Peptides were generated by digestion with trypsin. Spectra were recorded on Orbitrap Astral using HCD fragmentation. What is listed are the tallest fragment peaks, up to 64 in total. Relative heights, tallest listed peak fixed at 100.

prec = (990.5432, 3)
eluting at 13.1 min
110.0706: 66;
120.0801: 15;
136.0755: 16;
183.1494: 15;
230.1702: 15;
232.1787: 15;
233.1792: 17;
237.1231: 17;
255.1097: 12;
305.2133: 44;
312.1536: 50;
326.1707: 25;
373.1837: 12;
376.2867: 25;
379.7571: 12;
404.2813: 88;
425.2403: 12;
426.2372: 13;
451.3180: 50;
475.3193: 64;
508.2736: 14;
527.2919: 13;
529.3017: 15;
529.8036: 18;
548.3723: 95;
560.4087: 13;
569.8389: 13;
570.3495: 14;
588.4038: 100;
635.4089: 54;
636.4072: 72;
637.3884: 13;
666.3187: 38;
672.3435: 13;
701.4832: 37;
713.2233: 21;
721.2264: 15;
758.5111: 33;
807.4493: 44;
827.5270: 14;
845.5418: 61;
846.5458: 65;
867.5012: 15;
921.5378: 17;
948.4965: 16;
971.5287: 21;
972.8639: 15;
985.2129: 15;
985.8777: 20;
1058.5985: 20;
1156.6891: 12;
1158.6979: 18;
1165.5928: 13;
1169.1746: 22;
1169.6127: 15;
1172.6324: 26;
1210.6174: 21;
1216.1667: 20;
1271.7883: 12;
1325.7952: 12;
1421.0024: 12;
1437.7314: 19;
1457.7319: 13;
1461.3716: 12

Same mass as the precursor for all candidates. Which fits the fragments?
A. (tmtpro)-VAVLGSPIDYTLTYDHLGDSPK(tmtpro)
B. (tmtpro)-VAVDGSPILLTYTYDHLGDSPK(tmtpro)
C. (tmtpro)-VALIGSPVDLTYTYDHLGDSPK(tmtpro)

The peptide is (tmtpro)-VALIGSPVDLTYTYDHLGDSPK(tmtpro) (C).

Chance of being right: 99%
What each peak is: 451.32 = y1+; 548.37 = y2+; 635.41 = y3+; 807.45 = y5+; 529.30 = y7++; 1172.63 = y8+; 404.28 = b1+; 475.32 = b2+; 588.40 = b3+; 701.48 = b4+; 758.51 = b5+; 845.54 = b6+; 1156.69 = b9+; 827.53 = b6-H2O+; 376.29 = a1+; 560.41 = a3+; 312.15 = internal PVD; 425.24 = internal PVDL; 110.07 = H immonium; 136.08 = Y immonium; 305.21 = whole tag; 529.80 = y7++ isotope; 846.55 = b6+ isotope